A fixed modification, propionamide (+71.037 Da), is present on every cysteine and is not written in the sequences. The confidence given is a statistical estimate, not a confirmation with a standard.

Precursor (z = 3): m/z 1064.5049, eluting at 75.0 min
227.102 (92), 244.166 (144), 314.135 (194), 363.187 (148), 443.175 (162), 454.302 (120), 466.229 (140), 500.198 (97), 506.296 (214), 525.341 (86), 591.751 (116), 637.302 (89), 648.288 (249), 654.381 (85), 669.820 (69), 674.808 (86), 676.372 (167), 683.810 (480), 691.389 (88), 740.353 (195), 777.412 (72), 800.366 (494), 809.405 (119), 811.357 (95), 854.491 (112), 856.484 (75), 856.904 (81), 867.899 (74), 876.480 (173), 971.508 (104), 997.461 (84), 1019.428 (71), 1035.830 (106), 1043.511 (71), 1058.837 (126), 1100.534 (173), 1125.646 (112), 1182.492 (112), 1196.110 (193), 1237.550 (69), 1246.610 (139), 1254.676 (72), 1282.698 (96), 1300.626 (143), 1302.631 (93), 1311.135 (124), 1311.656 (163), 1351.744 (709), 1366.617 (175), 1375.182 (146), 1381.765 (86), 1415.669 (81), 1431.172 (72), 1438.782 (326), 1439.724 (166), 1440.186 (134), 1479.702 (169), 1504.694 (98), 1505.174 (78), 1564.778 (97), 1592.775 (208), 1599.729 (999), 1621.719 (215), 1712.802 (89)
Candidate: unidentified

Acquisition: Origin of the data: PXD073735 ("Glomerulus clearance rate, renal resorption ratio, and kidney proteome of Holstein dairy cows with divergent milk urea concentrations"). The sample is from Bos taurus. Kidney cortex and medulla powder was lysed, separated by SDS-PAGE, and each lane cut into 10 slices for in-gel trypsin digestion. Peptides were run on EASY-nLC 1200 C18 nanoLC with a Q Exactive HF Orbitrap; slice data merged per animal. Recorded for this sample: strain: German Holstein; material: kidney cortex and medulla; medium: total mixed ration, 15% crude protein. The protease here was trypsin. The instrument was Q Exactive HF.